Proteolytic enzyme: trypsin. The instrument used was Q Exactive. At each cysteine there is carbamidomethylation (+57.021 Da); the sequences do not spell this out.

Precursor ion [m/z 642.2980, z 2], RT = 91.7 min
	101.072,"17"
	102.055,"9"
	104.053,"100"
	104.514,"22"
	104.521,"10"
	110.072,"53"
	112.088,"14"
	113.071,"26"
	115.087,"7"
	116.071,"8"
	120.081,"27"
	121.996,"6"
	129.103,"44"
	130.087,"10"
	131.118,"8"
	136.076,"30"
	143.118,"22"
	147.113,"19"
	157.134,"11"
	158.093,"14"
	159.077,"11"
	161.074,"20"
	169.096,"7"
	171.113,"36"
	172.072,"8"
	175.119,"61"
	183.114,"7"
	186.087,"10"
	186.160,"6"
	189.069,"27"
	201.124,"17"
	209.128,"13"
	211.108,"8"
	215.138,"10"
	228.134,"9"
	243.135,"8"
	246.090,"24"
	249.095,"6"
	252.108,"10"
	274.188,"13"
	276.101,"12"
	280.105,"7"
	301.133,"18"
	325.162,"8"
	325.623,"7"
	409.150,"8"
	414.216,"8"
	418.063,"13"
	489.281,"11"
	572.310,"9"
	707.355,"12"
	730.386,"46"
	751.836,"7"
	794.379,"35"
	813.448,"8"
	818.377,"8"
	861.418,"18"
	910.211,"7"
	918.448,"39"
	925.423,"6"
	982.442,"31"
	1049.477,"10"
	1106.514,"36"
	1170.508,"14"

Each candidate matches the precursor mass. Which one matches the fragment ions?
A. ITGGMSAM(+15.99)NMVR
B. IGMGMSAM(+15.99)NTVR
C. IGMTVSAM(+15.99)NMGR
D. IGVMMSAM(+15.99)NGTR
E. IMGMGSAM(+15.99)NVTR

B, i.e. IGMGMSAM(+15.99)NTVR. Matched ions (b and y): 4 for A, 9 for B, 4 for C, 3 for D and 6 for E.

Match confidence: high
Peak identities:
mz,ion
175.119,y1
274.188,y2
489.281,y4
707.355,y6
794.379,y7
925.423,y8
982.442,y9
1170.508,y11
171.113,b2
158.093,y1-NH3
730.386,y7-CH4SO
918.448,y9-CH4SO
1106.514,y11-CH4SO
143.118,a2
246.090,internal GMG
276.101,internal GMS
104.053,imm(M)
112.088,imm(R-NH3)